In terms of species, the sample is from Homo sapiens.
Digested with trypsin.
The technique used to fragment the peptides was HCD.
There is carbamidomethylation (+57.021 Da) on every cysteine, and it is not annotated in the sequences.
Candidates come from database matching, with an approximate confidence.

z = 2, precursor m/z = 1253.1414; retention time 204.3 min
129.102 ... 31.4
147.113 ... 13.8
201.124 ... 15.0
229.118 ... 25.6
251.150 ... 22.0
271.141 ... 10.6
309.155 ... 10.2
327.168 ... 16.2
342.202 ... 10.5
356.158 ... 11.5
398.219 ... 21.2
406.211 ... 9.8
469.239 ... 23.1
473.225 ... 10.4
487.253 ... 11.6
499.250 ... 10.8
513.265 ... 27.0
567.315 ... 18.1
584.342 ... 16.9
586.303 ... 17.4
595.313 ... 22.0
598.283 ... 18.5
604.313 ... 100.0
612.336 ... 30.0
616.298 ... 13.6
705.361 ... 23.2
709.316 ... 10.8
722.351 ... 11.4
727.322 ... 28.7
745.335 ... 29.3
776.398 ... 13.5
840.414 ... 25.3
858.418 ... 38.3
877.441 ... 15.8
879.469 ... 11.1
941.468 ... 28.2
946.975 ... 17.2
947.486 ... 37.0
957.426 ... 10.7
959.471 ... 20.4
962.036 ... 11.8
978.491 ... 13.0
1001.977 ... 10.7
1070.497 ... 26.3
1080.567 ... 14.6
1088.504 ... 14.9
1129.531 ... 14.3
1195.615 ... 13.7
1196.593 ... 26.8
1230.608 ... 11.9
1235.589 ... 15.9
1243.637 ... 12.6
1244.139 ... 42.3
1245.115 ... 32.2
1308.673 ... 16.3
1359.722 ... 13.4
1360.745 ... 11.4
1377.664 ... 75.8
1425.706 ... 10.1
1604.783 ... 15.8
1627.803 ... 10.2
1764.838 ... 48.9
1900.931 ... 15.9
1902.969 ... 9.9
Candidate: DLLNGVKPQDIDFATTATPTQMK with an M+1 precursor
P(correct): 90%
Backbone bonds with an ion: 14 of 22 | From protein: CCA tRNA nucleotidyltransferase 1, mitochondrial (TRNT1, Q96Q11) | Position in protein: 68-90 | Precursor neutral mass: 2504.268 Da (M+1 peak) | Order not shown by the fragments: D1-L2, N4-G5, P8-D10, I11-D12, F13-A14, P19-T20, Q21-M22
Fragment ions: 147.113 -> y1+, 406.211 -> y3+, 604.313 -> y5+, 705.361 -> y6+, 776.398 -> y7+, 877.441 -> y8+, 978.491 -> y9+, 1196.593 -> y11+, 1764.838 -> y16+, 946.975 -> y17++, 229.118 -> b2+, 342.202 -> b3+, 513.265 -> b5+, 612.336 -> b6+, 1080.567 -> b10+, 1308.673 -> b12+, 129.102 -> y1-H2O+, 586.303 -> y5-H2O+, 595.313 -> b6-NH3+, 201.124 -> a2+, 584.342 -> a6+, 1243.637 -> parent-H2O++, 1244.139 -> parent-NH3++, 271.141 -> int NGV, 309.155 -> int PTQ-H2O, 327.168 -> int PTQ, 469.239 -> int KPQD